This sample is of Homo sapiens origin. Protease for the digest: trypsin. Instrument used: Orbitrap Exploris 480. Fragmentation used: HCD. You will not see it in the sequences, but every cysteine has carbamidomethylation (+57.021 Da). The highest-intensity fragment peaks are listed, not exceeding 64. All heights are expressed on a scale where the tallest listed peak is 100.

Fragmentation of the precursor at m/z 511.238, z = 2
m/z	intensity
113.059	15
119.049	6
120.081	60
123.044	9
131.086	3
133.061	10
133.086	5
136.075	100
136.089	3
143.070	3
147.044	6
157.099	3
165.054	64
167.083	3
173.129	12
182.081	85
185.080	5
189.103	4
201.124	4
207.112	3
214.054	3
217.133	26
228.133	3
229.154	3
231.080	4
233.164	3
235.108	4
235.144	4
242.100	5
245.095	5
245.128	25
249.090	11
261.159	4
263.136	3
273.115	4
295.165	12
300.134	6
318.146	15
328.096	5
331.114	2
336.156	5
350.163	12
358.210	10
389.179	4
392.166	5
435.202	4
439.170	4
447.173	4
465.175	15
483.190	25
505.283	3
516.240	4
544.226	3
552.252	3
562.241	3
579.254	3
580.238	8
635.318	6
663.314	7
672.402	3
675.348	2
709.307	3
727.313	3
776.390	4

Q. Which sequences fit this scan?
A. FSTM[+15.9949]PFLY
ID confidence: 0.85
Other possibilities: FSTM[+15.9949]PFIY (confidence 0.15)
Mass alone cannot separate the I and L versions.

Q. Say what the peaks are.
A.
m/z 182.081: y1
m/z 295.165: y2
m/z 235.108: b2
m/z 336.156: b3
m/z 483.190: b4
m/z 580.238: b5
m/z 727.313: b6
m/z 318.146: b3-H2O
m/z 465.175: b4-H2O
m/z 562.241: b5-H2O
m/z 663.314: b6-CH4SO
m/z 709.307: b6-H2O
m/z 207.112: a2
m/z 552.252: a5
m/z 217.133: int. PF-CO
m/z 231.080: int. TM[+15.9949]-H2O
m/z 233.164: int. FL-CO
m/z 245.095: int. M[+15.9949]P
m/z 245.128: int. PF
m/z 249.090: int. TM[+15.9949]
m/z 261.159: int. FL
m/z 358.210: int. PFL
m/z 392.166: int. M[+15.9949]PF
m/z 120.081: imm(F)
m/z 136.075: imm(Y)